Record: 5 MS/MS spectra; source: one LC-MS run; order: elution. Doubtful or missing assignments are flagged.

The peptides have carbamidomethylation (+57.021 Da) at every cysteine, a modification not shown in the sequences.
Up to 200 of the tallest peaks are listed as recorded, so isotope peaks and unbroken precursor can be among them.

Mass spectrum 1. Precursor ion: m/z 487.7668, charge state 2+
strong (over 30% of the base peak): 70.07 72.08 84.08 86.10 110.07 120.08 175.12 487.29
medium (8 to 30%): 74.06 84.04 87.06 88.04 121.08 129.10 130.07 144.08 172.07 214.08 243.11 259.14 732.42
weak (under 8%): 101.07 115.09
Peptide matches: {"NGATELLTR": "45%", "other": "55%"}
Annotated peaks: Imm-T 74.06, Imm-E-H2O 84.04, Imm-L/I 86.10, a1 87.06, a2 144.08, b2 172.07, y1 175.12, b3 243.11, y2-NH3 259.14, y6 732.42

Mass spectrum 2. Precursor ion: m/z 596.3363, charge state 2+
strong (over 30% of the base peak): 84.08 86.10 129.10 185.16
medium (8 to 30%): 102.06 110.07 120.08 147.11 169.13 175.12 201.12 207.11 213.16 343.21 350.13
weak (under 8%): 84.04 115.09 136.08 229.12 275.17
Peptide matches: unassigned

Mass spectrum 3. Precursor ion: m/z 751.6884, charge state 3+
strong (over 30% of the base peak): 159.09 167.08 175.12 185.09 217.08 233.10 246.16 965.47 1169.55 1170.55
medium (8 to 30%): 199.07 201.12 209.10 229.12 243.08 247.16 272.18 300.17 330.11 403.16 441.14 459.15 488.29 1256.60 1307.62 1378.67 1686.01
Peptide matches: no confident match

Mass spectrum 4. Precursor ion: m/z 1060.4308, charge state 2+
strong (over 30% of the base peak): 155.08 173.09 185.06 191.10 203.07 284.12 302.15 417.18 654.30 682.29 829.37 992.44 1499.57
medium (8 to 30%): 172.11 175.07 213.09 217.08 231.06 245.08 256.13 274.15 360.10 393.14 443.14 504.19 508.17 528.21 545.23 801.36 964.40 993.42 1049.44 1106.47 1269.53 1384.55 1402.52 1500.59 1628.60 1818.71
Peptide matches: no reliable match

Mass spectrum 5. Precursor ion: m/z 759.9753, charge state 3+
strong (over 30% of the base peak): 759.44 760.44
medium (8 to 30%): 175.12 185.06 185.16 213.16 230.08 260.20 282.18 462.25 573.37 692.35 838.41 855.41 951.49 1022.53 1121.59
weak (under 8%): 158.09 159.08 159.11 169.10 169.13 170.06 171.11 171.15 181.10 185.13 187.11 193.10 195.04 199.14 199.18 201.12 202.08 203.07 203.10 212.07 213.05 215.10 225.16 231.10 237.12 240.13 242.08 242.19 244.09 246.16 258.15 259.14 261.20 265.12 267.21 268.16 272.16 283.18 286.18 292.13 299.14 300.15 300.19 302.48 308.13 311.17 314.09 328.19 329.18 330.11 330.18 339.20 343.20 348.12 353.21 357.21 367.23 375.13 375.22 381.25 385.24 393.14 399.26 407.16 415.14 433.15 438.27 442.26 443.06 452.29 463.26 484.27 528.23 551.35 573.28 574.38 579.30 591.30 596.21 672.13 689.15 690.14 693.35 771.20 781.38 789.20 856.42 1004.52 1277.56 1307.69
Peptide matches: not identified
A peptide near this m/z would explain some peaks: VLSVVALGTTFGEAR/2 at m/z 760.43, with y1 175.12, b2 213.16, y2 246.16, b3 300.19, b4 399.26, y7 781.38, y8 838.41, y9 951.49, y10 1022.53, y11 1121.59, y13 1307.69

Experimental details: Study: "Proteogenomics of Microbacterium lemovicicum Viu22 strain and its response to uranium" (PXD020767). The sample analysed here came from Microbacterium sp. LEw-1055. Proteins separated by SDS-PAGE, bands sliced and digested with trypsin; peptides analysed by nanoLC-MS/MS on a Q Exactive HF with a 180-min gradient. Sample details: strain: Viu22. Proteins were subjected to digestion with trypsin. Measurements were performed with Q Exactive HF as the instrument.